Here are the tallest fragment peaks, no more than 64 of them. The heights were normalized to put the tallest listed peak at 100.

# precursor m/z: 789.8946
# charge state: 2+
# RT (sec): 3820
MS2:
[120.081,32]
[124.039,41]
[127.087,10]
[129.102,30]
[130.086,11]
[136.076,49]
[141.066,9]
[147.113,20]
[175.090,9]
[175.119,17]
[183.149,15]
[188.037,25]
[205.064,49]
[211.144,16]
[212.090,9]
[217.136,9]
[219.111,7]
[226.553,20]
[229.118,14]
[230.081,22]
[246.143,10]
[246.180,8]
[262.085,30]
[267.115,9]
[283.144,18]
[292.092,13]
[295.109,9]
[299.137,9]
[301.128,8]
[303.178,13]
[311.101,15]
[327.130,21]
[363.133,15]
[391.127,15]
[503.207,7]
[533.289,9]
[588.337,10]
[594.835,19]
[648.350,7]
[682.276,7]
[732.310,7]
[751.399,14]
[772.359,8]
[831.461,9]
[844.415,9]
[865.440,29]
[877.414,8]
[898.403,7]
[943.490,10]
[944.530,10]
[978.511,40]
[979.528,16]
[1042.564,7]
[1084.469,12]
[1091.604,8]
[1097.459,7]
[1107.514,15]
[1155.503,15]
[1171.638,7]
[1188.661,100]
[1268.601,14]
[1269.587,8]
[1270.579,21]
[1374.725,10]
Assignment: GM[Oxidation]GEPLLNYNEVVK
Posterior probability: 99%
Mods: oxidation on M2
Elemental formula: C69H111N17O23S
Intensity explained: 43%
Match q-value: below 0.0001
Protein's organism: Fervidobacterium pennivorans
Neutral mass: 1577.775 Da
Cleavage: one end was not made by the enzyme
Assignments:
- y1+, 147.113
- y2+, 246.180
- y5+, 588.337
- y6+, 751.399
- y7+, 865.440
- y9+, 1091.604
- y10+, 1188.661
- y10++, 594.835
- y12+, 1374.725
- b2+, 205.064
- b3+, 262.085
- b4+, 391.127
- y1-H2O+, 129.102
- y1-NH3+, 130.086
- y10-NH3+, 1171.638
- b2-CH4SO+, 141.066
- b4-CH4SO+, 327.130
- a4+, 363.133
- imm. Y, 136.076

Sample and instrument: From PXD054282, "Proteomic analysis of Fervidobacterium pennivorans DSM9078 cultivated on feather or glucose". Sample: Fervidobacterium pennivorans DSM 9078. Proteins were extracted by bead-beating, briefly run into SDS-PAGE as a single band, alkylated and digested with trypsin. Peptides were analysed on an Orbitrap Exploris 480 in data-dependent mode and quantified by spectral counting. Recorded for this sample: strain: DSM 9078; genome: CP003260. The proteins were cleaved with trypsin. Acquired on Orbitrap Exploris 480.